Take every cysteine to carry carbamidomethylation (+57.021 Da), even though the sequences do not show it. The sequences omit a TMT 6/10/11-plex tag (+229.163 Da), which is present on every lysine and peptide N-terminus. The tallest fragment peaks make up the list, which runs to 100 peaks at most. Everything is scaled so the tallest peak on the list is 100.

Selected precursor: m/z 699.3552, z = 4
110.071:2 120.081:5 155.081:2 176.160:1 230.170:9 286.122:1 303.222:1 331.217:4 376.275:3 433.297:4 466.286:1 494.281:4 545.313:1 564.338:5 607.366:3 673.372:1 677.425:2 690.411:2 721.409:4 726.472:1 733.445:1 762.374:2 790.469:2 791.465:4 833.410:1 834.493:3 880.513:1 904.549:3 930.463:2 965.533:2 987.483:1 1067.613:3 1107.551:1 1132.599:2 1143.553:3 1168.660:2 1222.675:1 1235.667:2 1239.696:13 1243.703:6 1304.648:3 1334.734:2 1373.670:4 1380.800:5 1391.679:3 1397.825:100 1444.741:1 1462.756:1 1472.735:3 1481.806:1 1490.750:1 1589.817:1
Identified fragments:
762.374 y7
833.410 y8
930.463 y9
987.483 y10
733.445 b4
880.513 b5
1132.599 b7
1304.648 b9
1391.679 b10
1490.750 b11
1589.817 b12
1373.670 b10-H2O
1472.735 b11-H2O
1462.756 a11
110.071 imm H
120.081 imm F
230.170 cleaved tag
Candidate: QYLVFHDGDSVVFAGPAGNSVETR (prob. 90%)
PTMs: only the fixed ones
Calculated mass: 2793.3925 Da
Precursor mass error: -0.3 ppm
Explained intensity: 18%
Bonds covered: 11 of 23
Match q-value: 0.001
Organism: Homo sapiens

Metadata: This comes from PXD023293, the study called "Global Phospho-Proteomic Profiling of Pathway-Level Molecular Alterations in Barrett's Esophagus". Material from Homo sapiens was analysed. Sample details: material: esophageal biopsy; multiplexed: Barrett's esophagus, paired adjacent normal and non-Barrett's control biopsies. The digestion used trypsin. Recorded on Q Exactive HF-X. Multiply charged fragments may be listed at their singly charged m/z, since the data were charge-deconvoluted.